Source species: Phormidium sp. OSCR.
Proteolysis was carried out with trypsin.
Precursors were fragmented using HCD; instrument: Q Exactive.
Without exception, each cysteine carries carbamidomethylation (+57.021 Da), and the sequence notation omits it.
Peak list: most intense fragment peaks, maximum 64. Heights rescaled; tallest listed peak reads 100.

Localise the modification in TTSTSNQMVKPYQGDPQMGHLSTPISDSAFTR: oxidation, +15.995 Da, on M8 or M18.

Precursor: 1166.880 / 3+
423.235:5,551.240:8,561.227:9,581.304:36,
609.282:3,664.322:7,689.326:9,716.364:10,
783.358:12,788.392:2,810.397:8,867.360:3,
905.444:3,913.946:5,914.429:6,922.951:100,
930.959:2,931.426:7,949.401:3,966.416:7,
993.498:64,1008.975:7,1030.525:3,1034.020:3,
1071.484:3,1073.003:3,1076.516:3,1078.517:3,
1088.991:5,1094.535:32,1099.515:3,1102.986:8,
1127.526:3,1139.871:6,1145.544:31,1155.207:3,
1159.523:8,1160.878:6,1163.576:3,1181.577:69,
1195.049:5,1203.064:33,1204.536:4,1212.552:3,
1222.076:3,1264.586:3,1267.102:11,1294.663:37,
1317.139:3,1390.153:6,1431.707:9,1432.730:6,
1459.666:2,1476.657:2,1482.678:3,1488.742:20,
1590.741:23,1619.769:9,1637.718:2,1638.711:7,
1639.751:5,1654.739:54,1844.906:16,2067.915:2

The answer is M8, corresponding to TTSTSNQM(ox)VKPYQGDPQMGHLSTPISDSAFTR. The observation of y(17)(2+) at 922.951, b(15) at 1654.739 and y(17) at 1844.906 is consistent with M8 and inconsistent with M18.

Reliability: 99%
Peaks accounted for:
922.951  y(17)(2+)
1181.577  y(11)
993.498  y(9)
1654.739  b(15)
1294.663  y(12)
581.304  y(5)
1203.064  b(22)(2+)
1145.544  y(21)-18(2+)
1590.741  b(15)-64
1488.742  y(14)
1844.906  y(17)
783.358  y(7)
1267.102  y(23)(2+)
716.364  y(13)(2+)
561.227  internal PYQGD
1619.769  y(15)
1431.707  y(13)
1102.986  b(20)(2+)
810.397  y(15)(2+)
1159.523  b(21)(2+)
551.240  internal PQMGH
664.322  internal PQMGHL
1008.975  y(19)(2+)
966.416  b(9)
931.426  b(17)-18(2+)
1390.153  y(25)(2+)
1160.878  precursor-18(3+)
914.429  y(17)-17(2+)
913.946  y(17)-18(2+)
423.235  y(3)
1639.751  y(30)-18(2+)
867.360  b(8)
1073.003  y(20)(2+)
949.401  b(9)-17
1482.678  b(13)
1099.515  y(30)(3+)
1163.576  y(11)-18
1076.516  b(10)-18
2067.915  b(19)
1459.666  b(27)(2+)
1637.718  b(15)-17